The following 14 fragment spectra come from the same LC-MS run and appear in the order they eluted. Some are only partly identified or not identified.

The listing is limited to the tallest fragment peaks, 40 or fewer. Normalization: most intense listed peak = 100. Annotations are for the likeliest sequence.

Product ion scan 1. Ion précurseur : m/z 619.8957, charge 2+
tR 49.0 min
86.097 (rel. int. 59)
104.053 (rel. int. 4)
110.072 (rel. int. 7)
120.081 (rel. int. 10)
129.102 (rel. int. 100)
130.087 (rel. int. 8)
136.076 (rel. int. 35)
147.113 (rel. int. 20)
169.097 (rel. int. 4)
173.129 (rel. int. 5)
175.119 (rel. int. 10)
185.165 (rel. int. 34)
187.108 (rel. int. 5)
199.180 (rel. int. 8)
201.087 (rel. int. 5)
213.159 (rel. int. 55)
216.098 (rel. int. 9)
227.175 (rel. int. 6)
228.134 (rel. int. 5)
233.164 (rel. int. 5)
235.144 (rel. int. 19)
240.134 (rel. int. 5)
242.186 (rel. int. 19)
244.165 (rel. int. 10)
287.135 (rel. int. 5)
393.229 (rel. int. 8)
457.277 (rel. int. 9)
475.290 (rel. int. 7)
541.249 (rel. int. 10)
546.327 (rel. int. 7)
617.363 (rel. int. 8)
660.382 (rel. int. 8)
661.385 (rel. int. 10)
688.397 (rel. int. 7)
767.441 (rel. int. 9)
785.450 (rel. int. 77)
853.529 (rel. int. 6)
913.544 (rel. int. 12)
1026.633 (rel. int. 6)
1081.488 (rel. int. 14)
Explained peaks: 147.113 y1 +K, 475.290 y5, 546.327 y6 +A, 617.363 y7 +A, 688.397 y8 +A, 785.450 y9 +P, 393.229 y9²⁺, 913.544 y10 +K, 457.277 y10²⁺, 1026.633 y11 +I, 213.159 b2 +VL, 129.102 y1-H2O, 130.087 y1-NH3, 242.186 y2-H2O, 767.441 y9-H2O, 185.165 a2, 169.097 int. PA, 199.180 int. LI-CO, 216.098 int. GTG, 227.175 int. LI, 240.134 int. PAA, 287.135 int. AGTG, 86.097 Imm-L/I
Best hit: VLIKPAAAGTGLK, leaning / VLLKPAAAGTGLK, doubtful
Mass alone cannot separate the I and L versions.

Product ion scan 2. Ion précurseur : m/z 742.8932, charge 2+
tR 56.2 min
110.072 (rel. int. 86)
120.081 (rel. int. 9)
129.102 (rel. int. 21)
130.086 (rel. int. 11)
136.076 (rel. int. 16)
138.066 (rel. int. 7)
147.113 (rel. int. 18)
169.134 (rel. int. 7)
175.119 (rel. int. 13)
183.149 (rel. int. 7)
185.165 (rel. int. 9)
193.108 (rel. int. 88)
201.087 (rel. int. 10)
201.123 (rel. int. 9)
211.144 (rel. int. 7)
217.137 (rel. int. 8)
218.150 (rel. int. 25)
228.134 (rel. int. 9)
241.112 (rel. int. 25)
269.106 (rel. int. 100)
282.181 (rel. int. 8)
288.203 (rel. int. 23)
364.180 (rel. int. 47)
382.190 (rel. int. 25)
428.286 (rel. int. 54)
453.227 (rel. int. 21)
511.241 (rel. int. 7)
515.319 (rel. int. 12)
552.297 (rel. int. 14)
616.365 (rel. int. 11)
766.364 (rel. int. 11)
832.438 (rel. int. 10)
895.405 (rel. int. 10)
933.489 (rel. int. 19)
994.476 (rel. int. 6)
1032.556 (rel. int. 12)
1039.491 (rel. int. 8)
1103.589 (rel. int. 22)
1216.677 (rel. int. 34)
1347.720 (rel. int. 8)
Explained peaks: 147.113 y1 +K, 218.150 y2 +A, 428.286 y4 +PL, 515.319 y5 +S, 616.365 y6 +T, 832.438 y8 +SE, 933.489 y9 +T, 1032.556 y10 +V, 1103.589 y11 +A, 1216.677 y12 +I, 1347.720 y13 +M, 269.106 b2 +HM, 382.190 b3 +I, 453.227 b4 +A, 552.297 b5 +V, 129.102 y1-H2O, 130.086 y1-NH3, 201.123 y2-NH3, 364.180 b3-H2O, 1039.491 b10-H2O, 241.112 a2, 183.149 int. PL-CO, 211.144 int. PL, 282.181 int. PLA, 110.072 Imm-H
Best hit: HMIAVTSETSPLAK, tentative / HMLAVTSETSPLAK, tentative
Mass alone cannot separate the I and L versions.

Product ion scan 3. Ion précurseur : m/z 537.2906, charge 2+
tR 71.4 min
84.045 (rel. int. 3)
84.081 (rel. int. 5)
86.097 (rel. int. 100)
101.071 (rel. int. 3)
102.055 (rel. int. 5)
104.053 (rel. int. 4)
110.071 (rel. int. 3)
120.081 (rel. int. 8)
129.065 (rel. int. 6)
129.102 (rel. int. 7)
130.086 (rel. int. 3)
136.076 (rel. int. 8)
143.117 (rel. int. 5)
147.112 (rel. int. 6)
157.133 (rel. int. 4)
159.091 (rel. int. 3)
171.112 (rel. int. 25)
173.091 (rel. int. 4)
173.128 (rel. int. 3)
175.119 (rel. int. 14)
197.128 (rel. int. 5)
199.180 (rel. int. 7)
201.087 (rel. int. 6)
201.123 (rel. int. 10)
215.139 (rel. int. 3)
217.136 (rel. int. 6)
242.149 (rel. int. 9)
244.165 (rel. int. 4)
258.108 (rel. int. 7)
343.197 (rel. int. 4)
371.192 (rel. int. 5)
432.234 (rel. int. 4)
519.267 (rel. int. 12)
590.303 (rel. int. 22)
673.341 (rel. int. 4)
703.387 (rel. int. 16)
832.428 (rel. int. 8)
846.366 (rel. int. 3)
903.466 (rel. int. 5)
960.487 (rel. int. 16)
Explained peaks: 175.119 y1 +R, 432.234 y3 +WA, 519.267 y4 +S, 590.303 y5 +A, 703.387 y6 +L, 832.428 y7 +E, 903.466 y8 +A, 960.487 y9 +G, 171.112 b2 +IG, 242.149 b3 +A, 371.192 b4 +E, 143.117 a2, 343.197 a4, 101.071 int. GA-CO, 129.065 int. GA, 173.091 int. AE-CO, 201.087 int. AE, 258.108 int. GAE, 84.045 Imm-E-H2O, 86.097 Imm-L/I, 102.055 Imm-E, 159.091 Imm-W
Best hit: IGAELASWAR, confident
PTMs: none | Elemental formula: C48H76N14O14 | Calculated monoisotopic mass: 1072.5665 Da | Bonds covered: 8 of 9 | Residues whose order the peaks leave open: W8-A9

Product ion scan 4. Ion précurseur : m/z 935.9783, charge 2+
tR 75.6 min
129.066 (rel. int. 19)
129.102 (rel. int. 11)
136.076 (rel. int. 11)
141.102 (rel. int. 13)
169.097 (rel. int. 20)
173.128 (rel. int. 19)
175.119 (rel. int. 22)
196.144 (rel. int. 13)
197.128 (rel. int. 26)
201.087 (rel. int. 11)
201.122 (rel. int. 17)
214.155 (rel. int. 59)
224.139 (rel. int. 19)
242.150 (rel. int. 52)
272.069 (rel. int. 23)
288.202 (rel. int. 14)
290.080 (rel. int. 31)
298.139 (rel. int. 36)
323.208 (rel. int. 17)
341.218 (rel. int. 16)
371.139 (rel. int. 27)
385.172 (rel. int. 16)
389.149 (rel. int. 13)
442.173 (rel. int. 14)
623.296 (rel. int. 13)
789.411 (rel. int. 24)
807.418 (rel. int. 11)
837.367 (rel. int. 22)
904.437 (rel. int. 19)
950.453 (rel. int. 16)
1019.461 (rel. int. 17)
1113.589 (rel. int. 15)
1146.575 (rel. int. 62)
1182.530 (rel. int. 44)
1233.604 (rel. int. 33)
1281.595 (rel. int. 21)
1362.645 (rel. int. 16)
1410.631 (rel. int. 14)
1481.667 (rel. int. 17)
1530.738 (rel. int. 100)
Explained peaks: 175.119 y1 +R, 288.202 y2 +I, 837.367 y6, 950.453 y7 +I, 1146.575 y9 +PV, 1233.604 y10 +S, 1362.645 y11 +E, 1530.738 y13 +PA, 242.150 b2 +QI, 341.218 b3 +V, 224.139 b2-H2O, 323.208 b3-H2O, 214.155 a2, 141.102 int. PA-CO, 169.097 int. PA, 197.128 int. VP, 201.087 int. AE, 298.139 int. PAE, 385.172 int. PAES
Best hit: QIVPAESPVITC(cam)QC(cam)IR, confident
PTMs: carbamidomethylation on C12 and carbamidomethylation on C14 | Elemental formula: C79H135N23O25S2 | Calculated monoisotopic mass: 1869.9441 Da | Bonds covered: 9 of 15 | Residues whose order the peaks leave open: Q1-I2, P4-A5, P8-V9, T11-C14

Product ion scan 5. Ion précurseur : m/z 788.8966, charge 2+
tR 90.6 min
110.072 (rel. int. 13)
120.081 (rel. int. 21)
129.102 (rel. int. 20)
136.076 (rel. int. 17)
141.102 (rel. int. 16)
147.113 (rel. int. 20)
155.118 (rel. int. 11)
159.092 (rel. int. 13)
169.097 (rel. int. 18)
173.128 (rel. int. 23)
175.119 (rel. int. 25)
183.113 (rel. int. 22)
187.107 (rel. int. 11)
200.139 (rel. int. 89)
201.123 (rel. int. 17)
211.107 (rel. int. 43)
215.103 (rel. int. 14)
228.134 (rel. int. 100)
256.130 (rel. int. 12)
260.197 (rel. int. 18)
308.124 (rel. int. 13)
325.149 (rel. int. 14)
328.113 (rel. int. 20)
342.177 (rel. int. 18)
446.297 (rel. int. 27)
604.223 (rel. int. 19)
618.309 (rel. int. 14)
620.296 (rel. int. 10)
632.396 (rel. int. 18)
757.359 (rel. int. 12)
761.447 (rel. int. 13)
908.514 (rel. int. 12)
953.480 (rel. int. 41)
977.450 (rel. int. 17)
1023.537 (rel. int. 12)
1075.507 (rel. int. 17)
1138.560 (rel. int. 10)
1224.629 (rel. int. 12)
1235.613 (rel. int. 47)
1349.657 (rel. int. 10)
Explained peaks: 147.113 y1 +K, 260.197 y2 +L, 446.297 y4 +SV, 632.396 y6 +SV, 761.447 y7 +E, 908.514 y8 +F, 1023.537 y9 +D, 1138.560 y10 +D, 1235.613 y11 +P, 618.309 y11²⁺, 1349.657 y12 +N, 228.134 b2 +NL, 342.177 b3 +N, 129.102 y1-H2O, 211.107 b2-NH3, 325.149 b3-NH3, 200.139 a2, 169.097 int. SV-H2O, 187.107 int. SV, 328.113 int. PDD, 604.223 int. PDDFE, 120.081 Imm-F
Best hit: NLNPDDFESVSVLK, confident
PTMs: none | Elemental formula: C69H109N17O25 | Calculated monoisotopic mass: 1575.7781 Da | Bonds covered: 10 of 13 | Residues whose order the peaks leave open: N1-L2, S9-V10, S11-V12

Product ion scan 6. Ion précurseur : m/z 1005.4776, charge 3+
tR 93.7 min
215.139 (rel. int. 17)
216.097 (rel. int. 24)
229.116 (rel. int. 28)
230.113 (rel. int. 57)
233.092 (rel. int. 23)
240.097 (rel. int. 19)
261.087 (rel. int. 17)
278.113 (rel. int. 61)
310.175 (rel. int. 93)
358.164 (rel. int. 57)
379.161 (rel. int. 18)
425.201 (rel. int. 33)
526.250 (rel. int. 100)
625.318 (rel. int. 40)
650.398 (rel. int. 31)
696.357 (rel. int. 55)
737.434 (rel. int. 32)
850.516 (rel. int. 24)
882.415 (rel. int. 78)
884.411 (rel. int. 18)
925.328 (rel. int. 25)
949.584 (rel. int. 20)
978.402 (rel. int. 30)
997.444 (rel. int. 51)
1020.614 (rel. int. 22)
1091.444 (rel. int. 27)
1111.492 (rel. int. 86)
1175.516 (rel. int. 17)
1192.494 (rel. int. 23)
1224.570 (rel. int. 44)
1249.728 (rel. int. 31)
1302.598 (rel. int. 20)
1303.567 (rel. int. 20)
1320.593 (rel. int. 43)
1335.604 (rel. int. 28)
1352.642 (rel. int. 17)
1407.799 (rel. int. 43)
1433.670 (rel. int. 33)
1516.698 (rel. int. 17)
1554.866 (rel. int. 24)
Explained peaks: 310.175 y2 +YK, 425.201 y3 +D, 526.250 y4 +T, 625.318 y5 +V, 696.357 y6 +A, 882.415 y8 +GE, 997.444 y9 +D, 1111.492 y10 +N, 1224.570 y11 +L, 1352.642 y12 +Q, 278.113 b2 +YN, 379.161 b3 +T, 978.402 b8, 1320.593 b11 +ITQ, 1433.670 b12 +I, 1335.604 y12-NH3, 261.087 b2-NH3, 1175.516 b10-NH3, 1302.598 b11-H2O, 1303.567 b11-NH3, 1516.698 b13-H2O, 215.139 int. IT, 216.097 int. NT, 230.113 int. TQ
Best hit: YNTNYANHITQITQQLNDGEAVTDYK, confident
PTMs: none | Elemental formula: C130H196N36O47 | Calculated monoisotopic mass: 3013.4054 Da | Bonds covered: 15 of 25 | Residues whose order the peaks leave open: Y1-N2, N4-H8, I9-Q11, T13-Q14, G19-E20, Y25-K26

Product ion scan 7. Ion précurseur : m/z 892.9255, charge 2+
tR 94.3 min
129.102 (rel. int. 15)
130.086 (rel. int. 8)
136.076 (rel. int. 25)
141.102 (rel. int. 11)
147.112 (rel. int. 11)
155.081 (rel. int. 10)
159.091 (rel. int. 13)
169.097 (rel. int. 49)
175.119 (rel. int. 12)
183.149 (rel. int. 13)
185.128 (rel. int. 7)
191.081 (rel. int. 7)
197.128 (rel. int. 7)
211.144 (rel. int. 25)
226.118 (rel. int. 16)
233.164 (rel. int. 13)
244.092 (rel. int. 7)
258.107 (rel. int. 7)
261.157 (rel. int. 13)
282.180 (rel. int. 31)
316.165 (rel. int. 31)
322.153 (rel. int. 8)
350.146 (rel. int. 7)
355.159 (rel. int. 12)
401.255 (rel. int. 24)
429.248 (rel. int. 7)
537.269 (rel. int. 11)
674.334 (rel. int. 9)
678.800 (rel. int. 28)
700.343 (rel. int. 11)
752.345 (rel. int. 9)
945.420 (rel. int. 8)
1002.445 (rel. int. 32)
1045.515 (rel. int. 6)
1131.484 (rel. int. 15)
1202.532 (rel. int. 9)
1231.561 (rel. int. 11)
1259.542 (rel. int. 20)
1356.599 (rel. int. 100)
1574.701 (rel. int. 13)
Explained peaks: 175.119 y1 +R, 537.269 y5, 945.420 y9, 1002.445 y10 +G, 1131.484 y11 +E, 1202.532 y12 +A, 1259.542 y13 +G, 1356.599 y14 +P, 678.800 y14²⁺, 752.345 y15²⁺ +F, 1574.701 y16 +A, 211.144 b2 +IP, 282.180 b3 +A, 429.248 b4 +F, 183.149 a2, 401.255 a4, 141.102 int. PA-CO, 155.081 int. PG, 169.097 int. PA, 226.118 int. PGA, 244.092 int. EGG, 258.107 int. GAE, 316.165 int. PAF, 355.159 int. PGAE
Best hit: IPAFPGAEGGGM(ox)FTFGGR, confident
PTMs: oxidation on M12 | Elemental formula: C81H117N21O23S | Calculated monoisotopic mass: 1783.8352 Da | Bonds covered: 10 of 17 | Residues whose order the peaks leave open: I1-P2, G10-F13, T14-G17

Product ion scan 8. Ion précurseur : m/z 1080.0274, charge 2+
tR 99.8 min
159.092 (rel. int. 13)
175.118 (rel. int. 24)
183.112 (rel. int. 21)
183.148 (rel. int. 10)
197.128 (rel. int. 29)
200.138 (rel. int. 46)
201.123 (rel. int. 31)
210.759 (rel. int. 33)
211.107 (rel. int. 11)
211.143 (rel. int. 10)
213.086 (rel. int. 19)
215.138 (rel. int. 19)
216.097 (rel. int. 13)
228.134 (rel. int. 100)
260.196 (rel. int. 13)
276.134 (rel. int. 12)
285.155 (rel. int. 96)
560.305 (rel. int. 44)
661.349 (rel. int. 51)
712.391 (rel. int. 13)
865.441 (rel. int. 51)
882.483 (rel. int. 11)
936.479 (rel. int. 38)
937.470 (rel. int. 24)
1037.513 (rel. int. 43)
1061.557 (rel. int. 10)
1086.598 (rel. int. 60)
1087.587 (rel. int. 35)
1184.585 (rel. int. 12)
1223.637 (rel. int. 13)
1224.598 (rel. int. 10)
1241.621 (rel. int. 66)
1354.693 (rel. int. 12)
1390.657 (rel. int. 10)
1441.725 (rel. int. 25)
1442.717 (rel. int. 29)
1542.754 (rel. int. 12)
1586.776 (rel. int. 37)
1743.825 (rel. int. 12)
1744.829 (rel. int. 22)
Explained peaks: 260.196 y2 +IK, 560.305 y5 +GNE, 661.349 y6 +T, 865.441 y8 +GF, 936.479 y9 +A, 1037.513 y10 +T, 1184.585 y11 +F, 1241.621 y12 +G, 1354.693 y13 +L, 1441.725 y14 +S, 1542.754 y15 +T, 1743.825 y17 +SN, 228.134 b2 +NL, 285.155 b3 +G, 1224.598 y12-NH3, 211.107 b2-NH3, 200.138 a2, 183.112 int. SL-H2O, 201.123 int. SL, 216.097 int. NT, 276.134 int. AGF, 1442.717 y14 isotope, 1744.829 y17 isotope
Best hit: NLGMSNTSLGFTAGFTGNEIK, confident
PTMs: none | Elemental formula: C93H147N25O32S | Calculated monoisotopic mass: 2158.0365 Da | Bonds covered: 14 of 20 | Residues whose order the peaks leave open: N1-L2, S5-N6, G14-F15, G17-E19, I20-K21

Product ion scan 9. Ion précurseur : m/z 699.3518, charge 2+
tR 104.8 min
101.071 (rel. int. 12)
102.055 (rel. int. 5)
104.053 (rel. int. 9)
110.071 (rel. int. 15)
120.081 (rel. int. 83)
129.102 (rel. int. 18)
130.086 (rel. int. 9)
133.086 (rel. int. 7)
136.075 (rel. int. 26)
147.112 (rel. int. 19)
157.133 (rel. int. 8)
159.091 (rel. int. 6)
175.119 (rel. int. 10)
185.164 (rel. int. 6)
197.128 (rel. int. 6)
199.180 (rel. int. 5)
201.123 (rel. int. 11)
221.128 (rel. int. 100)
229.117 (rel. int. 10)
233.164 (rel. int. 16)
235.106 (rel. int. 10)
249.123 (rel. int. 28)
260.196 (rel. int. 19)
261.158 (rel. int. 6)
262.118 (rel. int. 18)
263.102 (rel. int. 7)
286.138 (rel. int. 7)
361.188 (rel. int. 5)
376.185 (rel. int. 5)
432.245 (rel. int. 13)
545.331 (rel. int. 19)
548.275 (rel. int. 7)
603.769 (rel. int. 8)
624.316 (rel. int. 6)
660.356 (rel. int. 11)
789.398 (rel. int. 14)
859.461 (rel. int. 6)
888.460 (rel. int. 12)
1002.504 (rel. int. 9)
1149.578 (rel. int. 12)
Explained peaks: 147.112 y1 +K, 260.196 y2 +L, 432.245 y4 +GD, 545.331 y5 +L, 660.356 y6 +D, 789.398 y7 +E, 888.460 y8 +V, 1002.504 y9 +N, 1149.578 y10 +F, 249.123 b2 +TF, 129.102 y1-H2O, 130.086 y1-NH3, 221.128 a2, 201.123 int. VE-CO, 229.117 int. VE, 262.118 int. FN, 286.138 int. DLG, 361.188 int. FNV, 102.055 Imm-E, 120.081 Imm-F
Best hit: TFFNVEDLGDLK, confident
PTMs: none | Elemental formula: C64H96N14O21 | Calculated monoisotopic mass: 1396.6874 Da | Bonds covered: 9 of 11 | Residues whose order the peaks leave open: T1-F2, G9-D10

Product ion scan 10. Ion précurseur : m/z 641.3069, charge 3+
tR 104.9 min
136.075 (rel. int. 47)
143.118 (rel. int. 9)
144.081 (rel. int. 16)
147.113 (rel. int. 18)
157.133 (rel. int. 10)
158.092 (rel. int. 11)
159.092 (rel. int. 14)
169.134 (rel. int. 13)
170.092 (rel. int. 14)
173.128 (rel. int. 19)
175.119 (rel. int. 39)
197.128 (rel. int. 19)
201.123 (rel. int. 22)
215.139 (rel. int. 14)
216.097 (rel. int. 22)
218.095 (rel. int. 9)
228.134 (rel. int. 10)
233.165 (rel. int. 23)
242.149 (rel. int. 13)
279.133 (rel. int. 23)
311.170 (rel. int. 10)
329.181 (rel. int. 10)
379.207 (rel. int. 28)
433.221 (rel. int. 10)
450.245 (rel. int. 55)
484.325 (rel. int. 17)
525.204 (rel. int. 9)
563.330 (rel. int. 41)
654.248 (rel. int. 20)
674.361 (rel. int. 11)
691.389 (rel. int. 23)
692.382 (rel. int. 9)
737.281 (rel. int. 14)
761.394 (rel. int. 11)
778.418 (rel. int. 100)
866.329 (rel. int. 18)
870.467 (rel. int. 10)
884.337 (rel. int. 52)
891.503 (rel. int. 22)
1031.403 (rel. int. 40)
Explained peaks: 175.119 y1 +R, 379.207 y3 +GF, 450.245 y4 +A, 563.330 y5 +L, 691.389 y6 +Q, 778.418 y7 +S, 891.503 y8 +I, 525.204 b5, 654.248 b6 +E, 884.337 b8 +TE, 1031.403 b9 +F, 158.092 y1-NH3, 433.221 y4-NH3, 674.361 y6-NH3, 761.394 y7-NH3, 737.281 b7-H2O, 866.329 b8-H2O, 173.128 int. IS-CO, 201.123 int. IS, 216.097 int. SQ, 242.149 int. QL, 311.170 int. ISQ-H2O, 329.181 int. ISQ
Best hit: DTHGNETEFISQLAGFR, confident
PTMs: none | Elemental formula: C83H124N24O29 | Calculated monoisotopic mass: 1920.8966 Da | Bonds covered: 10 of 16 | Residues whose order the peaks leave open: D1-N5, T7-E8, G15-F16

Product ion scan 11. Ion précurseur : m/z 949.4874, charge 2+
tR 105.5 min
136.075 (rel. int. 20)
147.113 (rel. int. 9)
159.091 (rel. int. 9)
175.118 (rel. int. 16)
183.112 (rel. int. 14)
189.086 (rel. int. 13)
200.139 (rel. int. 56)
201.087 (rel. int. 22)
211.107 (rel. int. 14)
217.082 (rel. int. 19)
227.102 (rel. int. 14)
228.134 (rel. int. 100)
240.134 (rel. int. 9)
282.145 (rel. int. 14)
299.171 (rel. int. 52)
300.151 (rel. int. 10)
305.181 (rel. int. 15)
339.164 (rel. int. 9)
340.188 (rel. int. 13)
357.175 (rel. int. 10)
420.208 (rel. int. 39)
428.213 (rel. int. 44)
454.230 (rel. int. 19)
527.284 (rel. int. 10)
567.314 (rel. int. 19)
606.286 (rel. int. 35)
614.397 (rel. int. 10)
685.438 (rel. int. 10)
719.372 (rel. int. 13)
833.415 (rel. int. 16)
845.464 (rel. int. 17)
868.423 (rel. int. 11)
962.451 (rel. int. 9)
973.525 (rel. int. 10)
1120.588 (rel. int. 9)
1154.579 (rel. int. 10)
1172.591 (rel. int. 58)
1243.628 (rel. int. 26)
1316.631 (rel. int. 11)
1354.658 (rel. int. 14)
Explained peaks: 147.113 y1 +K, 305.181 y3 +GT, 420.208 y4 +D, 606.286 y5 +W, 719.372 y6 +L, 833.415 y7 +N, 962.451 y8 +E, 1172.591 y10 +PL, 1243.628 y11 +A, 228.134 b2 +NL, 299.171 b3 +A, 428.213 b4 +E, 527.284 b5 +V, 1154.579 y10-H2O, 1354.658 y12-NH3, 211.107 b2-NH3, 282.145 b3-NH3, 200.139 a2, 201.087 int. AE, 339.164 int. EVQ-H2O, 340.188 int. PLE, 357.175 int. EVQ, 454.230 int. PLEN, 567.314 int. PLENL, 159.091 Imm-W
Best hit: NLAEVQAPLENLWDGTK, confident
PTMs: none | Elemental formula: C84H132N22O28 | Calculated monoisotopic mass: 1896.9581 Da | Bonds covered: 13 of 16 | Residues whose order the peaks leave open: N1-L2, P8-L9, G15-T16

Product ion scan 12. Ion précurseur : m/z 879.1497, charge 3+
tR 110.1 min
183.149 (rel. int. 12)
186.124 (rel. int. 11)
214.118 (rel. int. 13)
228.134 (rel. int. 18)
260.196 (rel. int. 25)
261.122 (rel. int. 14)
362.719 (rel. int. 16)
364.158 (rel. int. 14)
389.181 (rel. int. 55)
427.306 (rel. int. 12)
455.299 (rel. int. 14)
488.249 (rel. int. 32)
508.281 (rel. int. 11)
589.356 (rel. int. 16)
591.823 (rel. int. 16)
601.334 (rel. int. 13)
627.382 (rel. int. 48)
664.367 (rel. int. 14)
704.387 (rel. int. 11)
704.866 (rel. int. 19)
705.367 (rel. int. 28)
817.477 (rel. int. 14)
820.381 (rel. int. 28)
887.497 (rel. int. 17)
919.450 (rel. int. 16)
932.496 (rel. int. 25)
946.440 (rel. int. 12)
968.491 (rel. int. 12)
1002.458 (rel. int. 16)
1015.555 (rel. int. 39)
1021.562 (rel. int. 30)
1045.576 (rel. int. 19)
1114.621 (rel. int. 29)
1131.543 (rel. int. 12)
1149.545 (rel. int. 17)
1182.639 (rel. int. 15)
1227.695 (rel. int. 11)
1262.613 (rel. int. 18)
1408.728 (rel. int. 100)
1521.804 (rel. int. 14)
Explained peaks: 260.196 y2 +LK, 589.356 y5 +VTE, 704.387 y6 +D, 817.477 y7 +I, 932.496 y8 +D, 1045.576 y9 +L, 1182.639 y10 +H, 591.823 y10²⁺, 1408.728 y12 +PE, 704.866 y12²⁺, 1521.804 y13 +I, 455.299 b4, 627.382 b6 +TA, 362.719 b7²⁺ +P, 887.497 b8 +Y, 1015.555 b9 +Q, 508.281 b9²⁺, 1114.621 b10 +V, 1227.695 b11 +I, 186.124 int. NV-CO, 214.118 int. NV, 228.134 int. IN, 261.122 int. PY, 364.158 int. PEH, 389.181 int. PYQ, 488.249 int. PYQV, 601.334 int. PYQVI, 705.367 y12²⁺ isotope
Best hit: KINVTAPYQVIPEHLDIDVTELK, confident
PTMs: none | Elemental formula: C120H195N29O37 | Calculated monoisotopic mass: 2634.4269 Da | Bonds covered: 14 of 22 | Residues whose order the peaks leave open: K1-V4, T5-A6, P12-E13, V19-E21, L22-K23

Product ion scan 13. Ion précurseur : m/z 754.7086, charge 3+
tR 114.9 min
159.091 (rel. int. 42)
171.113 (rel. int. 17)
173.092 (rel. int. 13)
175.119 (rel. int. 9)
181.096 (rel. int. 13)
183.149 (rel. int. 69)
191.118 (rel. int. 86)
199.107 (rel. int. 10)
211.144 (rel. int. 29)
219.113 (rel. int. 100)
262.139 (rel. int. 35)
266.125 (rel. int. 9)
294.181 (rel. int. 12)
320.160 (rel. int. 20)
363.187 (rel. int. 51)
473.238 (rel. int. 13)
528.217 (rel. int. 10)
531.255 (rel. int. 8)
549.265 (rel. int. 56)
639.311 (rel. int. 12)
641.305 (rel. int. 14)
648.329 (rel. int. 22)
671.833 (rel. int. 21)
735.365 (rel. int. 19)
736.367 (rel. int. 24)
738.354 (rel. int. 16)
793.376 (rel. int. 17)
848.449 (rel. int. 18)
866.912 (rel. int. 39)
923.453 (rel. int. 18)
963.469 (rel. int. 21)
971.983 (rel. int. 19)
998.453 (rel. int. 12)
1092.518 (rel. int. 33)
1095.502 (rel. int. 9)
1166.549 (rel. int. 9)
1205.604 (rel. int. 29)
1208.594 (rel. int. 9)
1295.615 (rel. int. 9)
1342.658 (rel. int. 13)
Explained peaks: 262.139 y2 +DK, 363.187 y3 +T, 549.265 y4 +W, 648.329 y5 +V, 735.365 y6 +S, 848.449 y7 +L, 963.469 y8 +D, 1092.518 y9 +E, 1205.604 y10 +L, 1342.658 y11 +H, 671.833 y11²⁺, 793.376 y14²⁺ +DGA, 866.912 y15²⁺ +F, 923.453 y16²⁺ +I, 971.983 y17²⁺ +P, 219.113 b2 +FA, 320.160 b3 +T, 173.092 y3-H2O²⁺, 531.255 y4-H2O, 473.238 y8-H2O²⁺, 191.118 a2, 171.113 int. TP-CO, 181.096 int. TP-H2O, 183.149 int. PI-CO, 199.107 int. TP, 211.144 int. PI, 266.125 int. GAH, 159.091 Imm-W
Best hit: FATPIFDGAHLEDLSVWTDK, confident
PTMs: none | Elemental formula: C105H152N24O32 | Calculated monoisotopic mass: 2261.1004 Da | Bonds covered: 15 of 19 | Residues whose order the peaks leave open: F1-A2, D7-A9, D19-K20

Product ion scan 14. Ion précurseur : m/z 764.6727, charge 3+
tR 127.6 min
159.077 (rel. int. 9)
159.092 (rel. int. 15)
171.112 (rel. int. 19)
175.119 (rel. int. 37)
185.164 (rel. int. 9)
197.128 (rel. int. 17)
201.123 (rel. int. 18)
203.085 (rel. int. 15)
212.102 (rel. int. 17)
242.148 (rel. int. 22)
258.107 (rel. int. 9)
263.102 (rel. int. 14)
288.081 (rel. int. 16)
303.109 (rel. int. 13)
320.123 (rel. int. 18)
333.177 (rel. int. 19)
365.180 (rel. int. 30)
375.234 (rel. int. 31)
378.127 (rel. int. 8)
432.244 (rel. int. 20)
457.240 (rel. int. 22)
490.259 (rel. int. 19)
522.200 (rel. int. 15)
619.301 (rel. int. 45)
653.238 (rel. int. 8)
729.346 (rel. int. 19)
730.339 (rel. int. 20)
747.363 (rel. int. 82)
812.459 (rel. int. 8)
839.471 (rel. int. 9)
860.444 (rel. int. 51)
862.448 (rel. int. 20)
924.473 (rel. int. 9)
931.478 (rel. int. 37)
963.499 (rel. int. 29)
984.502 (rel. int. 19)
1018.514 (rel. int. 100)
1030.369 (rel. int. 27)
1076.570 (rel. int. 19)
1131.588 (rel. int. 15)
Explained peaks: 175.119 y1 +R, 375.234 y3 +TV, 490.259 y4 +D, 619.301 y5 +E, 747.363 y6 +Q, 860.444 y7 +I, 931.478 y8 +A, 1018.514 y9 +S, 1131.588 y10 +I, 203.085 b2 +MA, 522.200 b5 +GFD, 653.238 b6 +M, 1030.369 b9 +FDD, 729.346 y6-H2O, 730.339 y6-NH3, 365.180 y6-H2O²⁺, 457.240 y8-H2O²⁺, 159.077 int. SA, 201.123 int. IS, 242.148 int. IQ, 258.107 int. QE, 263.102 int. FD, 320.123 int. GFD, 378.127 int. FDD
Best hit: MAGFDMFDDMISAIQEDTVR, confident
PTMs: none | Elemental formula: C97H150N24O34S3 | Calculated monoisotopic mass: 2290.9908 Da | Bonds covered: 13 of 19 | Residues whose order the peaks leave open: M1-A2, G3-D5, F7-D9, T18-V19

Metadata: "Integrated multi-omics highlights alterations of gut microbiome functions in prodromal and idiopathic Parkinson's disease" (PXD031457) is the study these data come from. Conditions of this sample: organism: human gut metagenome; material: feces. Digestion was done with trypsin. Data acquired on Q Exactive HF.